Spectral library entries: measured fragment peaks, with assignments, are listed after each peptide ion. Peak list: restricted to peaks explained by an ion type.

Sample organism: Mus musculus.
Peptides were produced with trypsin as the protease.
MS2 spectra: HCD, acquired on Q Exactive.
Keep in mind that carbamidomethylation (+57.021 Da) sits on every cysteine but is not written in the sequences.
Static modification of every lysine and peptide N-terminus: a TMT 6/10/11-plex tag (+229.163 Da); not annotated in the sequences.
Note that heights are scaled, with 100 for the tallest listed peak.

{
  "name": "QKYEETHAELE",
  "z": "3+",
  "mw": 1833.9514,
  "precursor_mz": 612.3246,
  "peaks": {"102.055": [4, "immonium E"], "110.072": [100, "immonium H"], "136.076": [2, "immonium Y"], "148.060": [10, "y1"], "173.092": [3, "int AE-CO"], "181.108": [1, "int HA-CO"], "201.087": [7, "int AE"], "209.103": [4, "int HA"], "211.119": [3, "int TH-CO"], "230.170": [13, "whole tag"], "239.114": [3, "int TH"], "243.133": [2, "y2-H2O"], "261.144": [9, "y2"], "310.151": [2, "int THA"], "320.135": [2, "int HAE-H2O"], "330.233": [2, "a1"], "338.146": [1, "int HAE"], "358.228": [3, "b1"], "358.247": [5, "b2(2+)"], "439.778": [7, "b3(2+)"], "504.299": [19, "b4(2+)"], "568.821": [53, "b5(2+)"], "610.339": [32, "b6-H2O(2+)"], "619.344": [73, "b6(2+)"], "678.869": [2, "b7-H2O(2+)"], "687.874": [8, "b7(2+)"], "723.391": [1, "b8(2+)"], "787.914": [1, "b9(2+)"], "1007.590": [1, "b4"], "1136.633": [2, "b5"], "1237.683": [2, "b6"]}
}
Confidence: 99%